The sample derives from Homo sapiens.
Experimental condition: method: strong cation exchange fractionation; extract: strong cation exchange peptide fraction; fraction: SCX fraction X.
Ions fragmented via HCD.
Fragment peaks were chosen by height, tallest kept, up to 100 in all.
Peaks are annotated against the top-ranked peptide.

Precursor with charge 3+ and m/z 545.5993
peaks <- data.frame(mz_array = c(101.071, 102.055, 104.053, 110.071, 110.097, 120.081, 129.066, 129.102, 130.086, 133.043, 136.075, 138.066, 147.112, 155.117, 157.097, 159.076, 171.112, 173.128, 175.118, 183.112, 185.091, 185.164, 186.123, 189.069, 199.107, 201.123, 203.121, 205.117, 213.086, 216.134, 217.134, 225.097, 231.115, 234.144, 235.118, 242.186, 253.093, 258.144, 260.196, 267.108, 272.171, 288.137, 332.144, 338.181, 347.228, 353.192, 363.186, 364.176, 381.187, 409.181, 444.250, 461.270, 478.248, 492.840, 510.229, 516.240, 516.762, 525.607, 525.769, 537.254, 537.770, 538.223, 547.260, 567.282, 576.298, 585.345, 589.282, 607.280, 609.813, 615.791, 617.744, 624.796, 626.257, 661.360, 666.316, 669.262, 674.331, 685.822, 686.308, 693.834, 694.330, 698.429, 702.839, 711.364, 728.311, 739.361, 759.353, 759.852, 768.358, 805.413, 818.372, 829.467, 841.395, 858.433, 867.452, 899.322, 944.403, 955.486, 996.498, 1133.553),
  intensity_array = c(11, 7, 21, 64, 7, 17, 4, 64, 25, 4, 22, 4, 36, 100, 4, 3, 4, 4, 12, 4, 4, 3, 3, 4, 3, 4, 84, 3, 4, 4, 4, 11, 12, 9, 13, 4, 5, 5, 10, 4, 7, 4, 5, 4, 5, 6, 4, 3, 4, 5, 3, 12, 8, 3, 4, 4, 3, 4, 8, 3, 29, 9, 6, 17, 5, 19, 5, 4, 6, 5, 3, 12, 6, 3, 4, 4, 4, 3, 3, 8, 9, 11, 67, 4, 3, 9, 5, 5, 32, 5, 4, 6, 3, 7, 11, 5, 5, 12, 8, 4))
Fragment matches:
* 147.112 = y1+ +K
* 260.196 = y2+ +L
* 347.228 = y3+ +S
* 461.270 = y4+ +N
* 576.298 = y5+ +D
* 739.361 = y6+ +Y
* 867.452 = y7+ +K
* 996.498 = y8+ +E
* 1133.553 = y9+ +H
* 567.282 = y9++
* 624.796 = y10++ +N[Deamidated]
* 674.331 = y11++ +V
* 702.839 = y12++ +G
* 768.358 = y13++ +M
* 231.115 = b2+ +VM
* 288.137 = b3+ +G
* 129.102 = y1-H2O+
* 130.086 = y1-NH3+
* 242.186 = y2-H2O+
* 615.791 = y10-H2O++
* 693.834 = y12-H2O++
* 694.330 = y12-NH3++
* 759.353 = y13-H2O++
* 759.852 = y13-NH3++
* 203.121 = a2+
* 157.097 = GV internal
* 173.128 = SL-CO internal
* 183.112 = SL-H2O internal
* 189.069 = MG internal
* 201.123 = SL internal
* 225.097 = N[Deamidated]H-CO internal
* 253.093 = N[Deamidated]H internal
* 258.144 = EK internal
* 267.108 = HE internal
* 409.181 = GVN[Deamidated]H internal
* 510.229 = N[Deamidated]HEK internal
* 102.055 = imm. E
* 104.053 = imm. M
* 110.071 = imm. H
* 136.075 = imm. Y
Putative IDs:
* VMGVN[Deamidated]HEKYDNSLK (confidence 99%)
Elemental formula: C70H111N19O24S
Theoretical neutral mass: 1633.7770 Da
From protein: Glyceraldehyde-3-phosphate dehydrogenase (GAPDH, P04406)
Position in protein: 132-145
Species: Homo sapiens
Precursor neutral mass: 1633.776 Da